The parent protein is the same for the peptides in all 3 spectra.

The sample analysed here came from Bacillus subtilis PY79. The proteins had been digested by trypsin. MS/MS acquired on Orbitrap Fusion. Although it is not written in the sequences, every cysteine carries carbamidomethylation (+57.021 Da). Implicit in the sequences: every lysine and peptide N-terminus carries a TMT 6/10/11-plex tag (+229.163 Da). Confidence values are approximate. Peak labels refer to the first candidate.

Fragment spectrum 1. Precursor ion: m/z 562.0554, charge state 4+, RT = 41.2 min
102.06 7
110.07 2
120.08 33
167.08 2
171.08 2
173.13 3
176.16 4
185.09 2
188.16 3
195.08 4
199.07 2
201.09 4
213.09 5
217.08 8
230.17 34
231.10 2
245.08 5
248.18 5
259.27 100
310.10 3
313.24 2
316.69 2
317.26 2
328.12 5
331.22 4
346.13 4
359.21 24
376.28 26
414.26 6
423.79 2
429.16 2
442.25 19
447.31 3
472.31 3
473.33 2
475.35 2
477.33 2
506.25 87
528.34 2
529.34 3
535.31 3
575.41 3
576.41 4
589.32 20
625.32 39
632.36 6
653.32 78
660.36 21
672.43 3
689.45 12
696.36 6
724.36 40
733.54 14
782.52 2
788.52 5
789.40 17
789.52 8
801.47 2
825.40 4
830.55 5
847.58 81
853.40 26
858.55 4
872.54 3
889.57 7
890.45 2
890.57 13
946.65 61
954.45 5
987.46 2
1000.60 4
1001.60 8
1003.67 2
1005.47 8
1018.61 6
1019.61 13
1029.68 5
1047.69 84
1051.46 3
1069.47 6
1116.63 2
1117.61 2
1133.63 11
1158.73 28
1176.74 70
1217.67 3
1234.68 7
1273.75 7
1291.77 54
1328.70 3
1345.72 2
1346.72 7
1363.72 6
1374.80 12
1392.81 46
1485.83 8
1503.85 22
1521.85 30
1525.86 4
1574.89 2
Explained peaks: 376.28 y1 +K | 733.54 y2 +K | 847.58 y3 +N | 946.65 y4 +V | 1047.69 y5 +T | 1176.74 y6 +E | 1291.77 y7 +D | 1392.81 y8 +T | 1521.85 y9 +E | 359.21 b1 +E | 506.25 b2 +M[Oxidation] | 653.32 b3 +F | 724.36 b4 +A | 853.40 b5 +E | 954.45 b6 +T | 1069.47 b7 +D | 830.55 y3-NH3 | 1029.68 y5-H2O | 1158.73 y6-H2O | 1273.75 y7-H2O | 1374.80 y8-H2O | 1503.85 y9-H2O | 1574.89 y10-H2O | 442.25 b2-CH4SO | 589.32 b3-CH4SO | 660.36 b4-CH4SO | 789.40 b5-CH4SO | 890.45 b6-CH4SO | 1005.47 b7-CH4SO | 1051.46 b7-H2O | 331.22 a1 | 625.32 a3 | 696.36 a4 | 825.40 a5 | 199.07 internal TD-H2O | 201.09 internal AE | 213.09 internal ET-H2O | 217.08 internal TD | 231.10 internal ET | 245.08 internal DE | 328.12 internal ETD-H2O | 346.13 internal ETD | 472.31 internal NK | 672.43 internal TVNK | 102.06 immonium E | 120.08 immonium F | 230.17 intact tag
Interpretation: EM[Oxidation]FAETDETVNKK, 99%

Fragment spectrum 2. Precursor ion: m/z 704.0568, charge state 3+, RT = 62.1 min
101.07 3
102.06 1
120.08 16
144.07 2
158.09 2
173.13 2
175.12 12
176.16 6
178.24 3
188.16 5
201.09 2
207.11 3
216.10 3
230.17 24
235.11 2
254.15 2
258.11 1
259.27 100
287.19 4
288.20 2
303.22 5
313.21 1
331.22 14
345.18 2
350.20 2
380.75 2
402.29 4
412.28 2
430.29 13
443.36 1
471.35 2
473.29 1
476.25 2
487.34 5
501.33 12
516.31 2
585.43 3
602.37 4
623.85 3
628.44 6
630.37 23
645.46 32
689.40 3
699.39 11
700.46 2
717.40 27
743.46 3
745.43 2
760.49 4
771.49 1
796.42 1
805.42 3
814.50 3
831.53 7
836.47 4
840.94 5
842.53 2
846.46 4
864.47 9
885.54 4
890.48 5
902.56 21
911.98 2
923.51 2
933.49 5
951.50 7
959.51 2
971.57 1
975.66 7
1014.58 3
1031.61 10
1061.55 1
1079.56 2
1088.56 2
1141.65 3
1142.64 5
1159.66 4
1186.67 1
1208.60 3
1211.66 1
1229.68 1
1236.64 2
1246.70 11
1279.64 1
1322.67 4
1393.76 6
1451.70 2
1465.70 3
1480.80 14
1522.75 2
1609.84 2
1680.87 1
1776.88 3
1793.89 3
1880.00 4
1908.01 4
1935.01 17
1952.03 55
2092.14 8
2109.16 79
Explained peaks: 175.12 y1 +R | 288.20 y2 +L | 645.46 y3 +K | 760.49 y4 +D | 380.75 y4^2+ | 831.53 y5 +A | 902.56 y6 +A | 1031.61 y7 +E | 516.31 y7^2+ | 1159.66 y8 +Q | 1246.70 y9 +S | 623.85 y9^2+ | 1393.76 y10 +F | 1480.80 y11 +S | 1609.84 y12 +E | 805.42 y12^2+ | 1680.87 y13 +A | 840.94 y13^2+ | 890.48 y14^2+ +V | 331.22 b1 +T | 430.29 b2 +V | 501.33 b3 +A | 630.37 b4 +E | 717.40 b5 +S | 864.47 b6 +F | 951.50 b7 +S | 1079.56 b8 +Q | 1208.60 b9 +E | 1279.64 b10 +A | 1465.70 b12 +AD | 911.98 b13^2+ +K | 158.09 y1-NH3 | 628.44 y3-NH3 | 743.46 y4-NH3 | 814.50 y5-NH3 | 885.54 y6-NH3 | 1014.58 y7-NH3 | 1141.65 y8-H2O | 1142.64 y8-NH3 | 1229.68 y9-NH3 | 796.42 y12-H2O^2+ | 412.28 b2-H2O | 699.39 b5-H2O | 846.46 b6-H2O | 933.49 b7-H2O | 1061.55 b8-H2O | 303.22 a1 | 402.29 a2 | 602.37 a4 | 689.40 a5 | 836.47 a6 | 923.51 a7 | 201.09 internal AE | 207.11 internal SF-CO | 216.10 internal SQ | 235.11 internal SF | 258.11 internal QE | 443.36 internal KL-CO | 471.35 internal KL | 473.29 internal DK | 101.07 immonium Q | 102.06 immonium E | 120.08 immonium F | 230.17 intact tag
Interpretation: TVAESFSQEAADKLR, 99%

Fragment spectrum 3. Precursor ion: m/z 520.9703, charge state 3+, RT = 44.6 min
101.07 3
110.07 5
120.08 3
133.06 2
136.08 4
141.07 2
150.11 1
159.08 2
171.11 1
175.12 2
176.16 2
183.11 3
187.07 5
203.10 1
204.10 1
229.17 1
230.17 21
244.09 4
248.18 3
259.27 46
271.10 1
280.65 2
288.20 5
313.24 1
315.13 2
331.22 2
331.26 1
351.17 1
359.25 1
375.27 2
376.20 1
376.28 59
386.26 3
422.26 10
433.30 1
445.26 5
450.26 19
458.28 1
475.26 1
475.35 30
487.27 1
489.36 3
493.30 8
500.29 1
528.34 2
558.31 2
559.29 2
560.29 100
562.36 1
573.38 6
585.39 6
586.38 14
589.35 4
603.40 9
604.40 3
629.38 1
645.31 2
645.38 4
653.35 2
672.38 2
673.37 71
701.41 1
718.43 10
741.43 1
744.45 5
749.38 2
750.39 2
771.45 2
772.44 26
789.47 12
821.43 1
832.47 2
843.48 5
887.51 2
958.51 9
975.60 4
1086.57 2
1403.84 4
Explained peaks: 376.28 y1 +K | 475.35 y2 +V | 603.40 y3 +Q | 718.43 y4 +D | 789.47 y5 +A | 331.22 b1 +T | 445.26 b2 +N | 560.29 b3 +D | 673.37 b4 +L | 772.44 b5 +V | 843.48 b6 +A | 958.51 b7 +D | 1086.57 b8 +Q | 359.25 y1-NH3 | 585.39 y3-H2O | 586.38 y3-NH3 | 701.41 y4-NH3 | 771.45 y5-H2O | 645.38 a4 | 744.45 a5 | 159.08 internal AD-CO | 171.11 internal VA | 187.07 internal AD | 244.09 internal DQ | 315.13 internal ADQ | 101.07 immonium Q | 230.17 intact tag
Interpretation: TNDLVADQVK, 99%

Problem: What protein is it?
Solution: Triosephosphate isomerase (tpiA, P27876).

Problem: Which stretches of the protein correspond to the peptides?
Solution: EMFAETDETVNKK (100-112), TNDLVADQVK (139-148), TVAESFSQEAADKLR (193-207).

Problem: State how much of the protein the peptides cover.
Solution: Of 253 residues, they cover 38 (15%).